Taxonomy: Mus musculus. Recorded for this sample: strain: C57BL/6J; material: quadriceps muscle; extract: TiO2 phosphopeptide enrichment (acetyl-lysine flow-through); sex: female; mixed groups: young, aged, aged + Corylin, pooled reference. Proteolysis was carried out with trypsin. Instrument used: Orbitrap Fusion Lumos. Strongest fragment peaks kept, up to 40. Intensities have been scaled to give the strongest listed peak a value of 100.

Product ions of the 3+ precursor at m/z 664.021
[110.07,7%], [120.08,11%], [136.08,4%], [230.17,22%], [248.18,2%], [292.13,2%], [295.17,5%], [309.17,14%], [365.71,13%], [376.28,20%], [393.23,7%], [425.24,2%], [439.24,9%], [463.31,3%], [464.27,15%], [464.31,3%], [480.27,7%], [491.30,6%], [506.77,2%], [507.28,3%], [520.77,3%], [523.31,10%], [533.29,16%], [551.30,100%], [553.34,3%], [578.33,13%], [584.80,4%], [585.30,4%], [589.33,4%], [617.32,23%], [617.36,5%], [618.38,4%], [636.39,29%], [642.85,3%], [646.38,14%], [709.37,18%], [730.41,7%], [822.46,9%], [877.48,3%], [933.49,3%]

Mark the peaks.
Imm-H 110.07; Imm-F 120.08; Imm-Y 136.08; cleaved tag 230.17; int YQ 292.13; b3^2 309.17; b4^2 365.71; y1 376.28; b5^2 439.24; b2 480.27; y2 491.30; b6^2 520.77; y3 578.33; b7^2 584.80; b7^2+i 585.30; a3 589.33; b3 617.32; y4 709.37; b4 730.41; y5 822.46; b5 877.48; y6-NH3 933.49

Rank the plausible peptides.
[+229.1629]-SYHIFYQIMSN[+0.9840]K[+229.1629] (0.99)

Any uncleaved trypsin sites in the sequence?
Count: 0.